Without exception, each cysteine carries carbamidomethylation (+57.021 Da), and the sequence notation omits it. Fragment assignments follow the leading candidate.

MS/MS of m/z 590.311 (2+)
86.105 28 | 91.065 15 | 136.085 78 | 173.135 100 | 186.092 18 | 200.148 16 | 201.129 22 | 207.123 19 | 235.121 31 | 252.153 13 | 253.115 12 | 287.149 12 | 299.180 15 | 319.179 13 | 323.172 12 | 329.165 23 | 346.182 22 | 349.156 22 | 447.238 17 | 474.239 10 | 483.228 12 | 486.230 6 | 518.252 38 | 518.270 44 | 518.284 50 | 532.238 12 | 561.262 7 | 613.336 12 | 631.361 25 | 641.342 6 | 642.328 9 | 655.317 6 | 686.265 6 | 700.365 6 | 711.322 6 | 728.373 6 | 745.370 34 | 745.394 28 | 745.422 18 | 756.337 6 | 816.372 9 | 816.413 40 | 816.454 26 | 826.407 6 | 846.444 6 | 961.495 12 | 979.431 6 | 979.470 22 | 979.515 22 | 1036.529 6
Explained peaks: 329.17 is y4-17, 346.18 is y4, 349.16 is internal YAN, 447.24 is y5, 518.27 is y6, 532.24 is b5-17, 613.34 is y7-18, 631.36 is y7, 728.37 is y8-17, 745.39 is y8, 816.41 is b8-18, 816.45 is y9, 961.50 is y10-18, 979.52 is y10
Peptide: SLYANIATGGGR - 99%
Molecular formula: C50H82N16O17 | Calculated monoisotopic mass: 1178.6044 Da | Matched intensity: 31% | Bonds covered: 7 of 11 | From protein: Outer membrane protein assembly factor BamA (bamA, O25369) | Protein positions: 502-513 | Peptide ends: one end was not made by the enzyme | Residues whose order the peaks leave open: S1-L2, G9-R12

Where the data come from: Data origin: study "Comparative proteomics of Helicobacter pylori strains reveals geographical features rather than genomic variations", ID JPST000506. Experimental condition: organism: Helicobacter pylori. The digestion used trypsin.